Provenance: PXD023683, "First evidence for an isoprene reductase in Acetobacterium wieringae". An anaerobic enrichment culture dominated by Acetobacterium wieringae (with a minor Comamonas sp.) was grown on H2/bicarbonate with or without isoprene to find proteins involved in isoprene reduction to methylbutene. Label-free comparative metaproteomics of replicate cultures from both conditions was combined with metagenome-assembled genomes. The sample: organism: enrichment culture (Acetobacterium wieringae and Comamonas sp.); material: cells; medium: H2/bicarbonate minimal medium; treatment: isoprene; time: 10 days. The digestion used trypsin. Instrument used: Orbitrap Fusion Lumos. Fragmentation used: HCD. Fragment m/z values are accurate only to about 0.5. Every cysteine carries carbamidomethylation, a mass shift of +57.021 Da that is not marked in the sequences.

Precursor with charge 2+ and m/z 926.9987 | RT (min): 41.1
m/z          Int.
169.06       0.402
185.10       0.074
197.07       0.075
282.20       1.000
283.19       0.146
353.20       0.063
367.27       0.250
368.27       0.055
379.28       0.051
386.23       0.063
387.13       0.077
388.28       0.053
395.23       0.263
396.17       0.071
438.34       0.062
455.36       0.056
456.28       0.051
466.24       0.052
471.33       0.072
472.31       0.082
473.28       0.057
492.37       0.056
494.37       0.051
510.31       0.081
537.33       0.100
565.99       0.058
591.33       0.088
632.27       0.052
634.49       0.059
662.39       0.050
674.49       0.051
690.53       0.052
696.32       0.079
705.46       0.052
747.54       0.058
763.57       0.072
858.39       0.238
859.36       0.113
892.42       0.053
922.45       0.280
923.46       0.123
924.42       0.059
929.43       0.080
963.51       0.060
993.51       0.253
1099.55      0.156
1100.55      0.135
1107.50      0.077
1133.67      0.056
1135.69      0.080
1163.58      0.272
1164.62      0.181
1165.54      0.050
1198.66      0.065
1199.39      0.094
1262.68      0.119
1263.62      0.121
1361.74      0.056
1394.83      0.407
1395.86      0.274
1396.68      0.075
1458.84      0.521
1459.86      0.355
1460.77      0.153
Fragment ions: 510.31 (y4) | 696.32 (y5) | 922.45 (y7) | 993.51 (y8) | 1163.58 (y10) | 1262.68 (y11) | 1361.74 (y12) | 1458.84 (y13) | 169.06 (b2) | 282.20 (b3) | 395.23 (b4) | 492.37 (b5) | 591.33 (b6) | 690.53 (b7) | 747.54 (b8) | 367.27 (a4) | 396.17 (b4 isotope) | 923.46 (y7 isotope) | 1164.62 (y10 isotope) | 1459.86 (y13 isotope)
Matches:
1. PALLPVVGIAPEWM(+15.99)SEK	90%
2. PALLPVVGIAPEW(+15.99)MSEK	5%
The fragments leave the site open.
PTMs: oxidation on M14 | Elemental formula: C86H137N19O24S | Calculated mass: 1851.9805 Da | Precursor mass error: +1.3 ppm | Matched intensity: 53% | Peptide ends: one end was not made by the enzyme | Order not shown by the fragments: P1-A2, P11-E12, M14-K17